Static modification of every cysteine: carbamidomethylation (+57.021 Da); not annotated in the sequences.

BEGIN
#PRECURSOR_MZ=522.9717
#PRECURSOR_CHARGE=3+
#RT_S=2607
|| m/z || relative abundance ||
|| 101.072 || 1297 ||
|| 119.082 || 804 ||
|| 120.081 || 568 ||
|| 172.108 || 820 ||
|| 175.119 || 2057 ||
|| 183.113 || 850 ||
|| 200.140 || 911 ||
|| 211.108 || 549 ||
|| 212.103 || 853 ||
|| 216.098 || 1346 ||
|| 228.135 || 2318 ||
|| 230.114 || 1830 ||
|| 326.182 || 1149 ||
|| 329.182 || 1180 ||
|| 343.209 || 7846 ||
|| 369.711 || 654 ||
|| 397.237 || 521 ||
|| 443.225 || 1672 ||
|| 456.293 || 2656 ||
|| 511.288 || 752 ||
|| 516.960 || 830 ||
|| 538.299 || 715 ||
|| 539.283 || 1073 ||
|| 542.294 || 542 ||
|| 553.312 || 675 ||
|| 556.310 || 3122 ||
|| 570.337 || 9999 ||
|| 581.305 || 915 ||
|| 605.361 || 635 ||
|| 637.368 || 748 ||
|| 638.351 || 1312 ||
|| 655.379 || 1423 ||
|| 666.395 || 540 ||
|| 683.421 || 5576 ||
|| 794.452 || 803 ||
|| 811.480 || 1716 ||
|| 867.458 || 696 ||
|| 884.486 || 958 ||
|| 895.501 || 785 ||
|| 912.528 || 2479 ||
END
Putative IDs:
- LNTNLVTQLNIPAR (very high)
Modifications: none; Elemental formula: C68H119N21O21; Calculated mass: 1565.8889 Da; Precursor error: +2.8 ppm; Explained intensity: 89%
Fragment matches: 101.07 immonium Q; 172.11 y3++; 175.12 y1; 200.14 a2; 211.11 b2-NH3; 212.10 TQ-H2O internal; 216.10 NT internal; 228.14 b2; 230.11 TQ internal; 326.18 y3-NH3; 329.18 b3; 343.21 y3; 443.23 b4; 456.29 y4; 538.30 b5-H2O; 539.28 b5-NH3; 553.31 y5-NH3; 556.31 b5; 570.34 y5; 637.37 b6-H2O; 638.35 b6-NH3; 655.38 b6; 666.40 y6-NH3; 683.42 y6; 794.45 y7-NH3; 811.48 y7; 867.46 b8-NH3; 884.49 b8; 895.50 y8-NH3; 912.53 y8

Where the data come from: Species of origin: Homo sapiens. Sample details: strain: U2OS; material: cells; method: Q Exactive HF; fraction: F6. Peptides were generated by digestion with trypsin. The technique used to fragment the peptides was HCD.